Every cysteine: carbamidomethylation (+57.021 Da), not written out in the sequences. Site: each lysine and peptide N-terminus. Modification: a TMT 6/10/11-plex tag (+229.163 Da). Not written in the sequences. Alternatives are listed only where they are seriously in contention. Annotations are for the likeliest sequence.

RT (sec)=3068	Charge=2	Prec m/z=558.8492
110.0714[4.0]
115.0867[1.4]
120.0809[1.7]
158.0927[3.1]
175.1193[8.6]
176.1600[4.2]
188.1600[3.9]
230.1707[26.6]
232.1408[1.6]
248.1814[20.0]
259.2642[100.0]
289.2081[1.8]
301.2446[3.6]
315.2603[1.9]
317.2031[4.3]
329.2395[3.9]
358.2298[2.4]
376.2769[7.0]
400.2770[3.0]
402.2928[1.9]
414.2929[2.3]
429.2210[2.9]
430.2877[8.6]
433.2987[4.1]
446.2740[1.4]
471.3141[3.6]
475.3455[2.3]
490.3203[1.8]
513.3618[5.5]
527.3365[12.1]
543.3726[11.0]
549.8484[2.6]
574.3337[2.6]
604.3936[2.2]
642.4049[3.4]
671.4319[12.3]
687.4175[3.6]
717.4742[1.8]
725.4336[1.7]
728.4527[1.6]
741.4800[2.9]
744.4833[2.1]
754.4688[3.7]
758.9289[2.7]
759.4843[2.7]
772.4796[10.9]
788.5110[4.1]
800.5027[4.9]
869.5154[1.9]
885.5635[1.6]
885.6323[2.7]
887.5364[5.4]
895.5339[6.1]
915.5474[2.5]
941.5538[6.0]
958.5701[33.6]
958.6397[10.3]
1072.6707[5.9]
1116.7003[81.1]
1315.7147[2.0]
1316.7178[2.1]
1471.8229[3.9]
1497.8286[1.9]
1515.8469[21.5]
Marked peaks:
1116.7003,p
230.1707,cleaved tag
671.4319,b4
543.3726,b3
772.4796,b5
175.1193,y1
430.2877,b2
800.5027,y7
317.2031,b1
754.4688,b5-H2O
687.4175,y6
158.0927,y1-NH3
549.8484,p-H2O²⁺
574.3337,y5
744.4833,a5
402.2928,a2
289.2081,a1
885.5635,b6
232.1408,y2
446.2740,y4
Possible sequences: {"SLIQTIGR": "99%"}
Monoisotopic mass: 1115.6865 Da; Share of listed intensity explained: 38%; Bond coverage: 7 of 7; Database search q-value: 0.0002; Protein's organism: Bacillus subtilis; Precursor neutral mass: 1115.684 Da; Order not fixed by the main ion series: none

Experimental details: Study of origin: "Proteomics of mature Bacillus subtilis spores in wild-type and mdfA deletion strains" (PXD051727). Source organism: Bacillus subtilis PY79. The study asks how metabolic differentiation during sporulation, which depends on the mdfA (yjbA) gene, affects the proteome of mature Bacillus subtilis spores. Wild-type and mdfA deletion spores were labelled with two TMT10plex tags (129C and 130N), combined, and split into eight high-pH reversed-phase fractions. Sample details: strain: PY79; material: mature spores; extract: high pH reversed-phase peptide fraction; fraction: 7. Protease used: trypsin. Recorded on Orbitrap Fusion.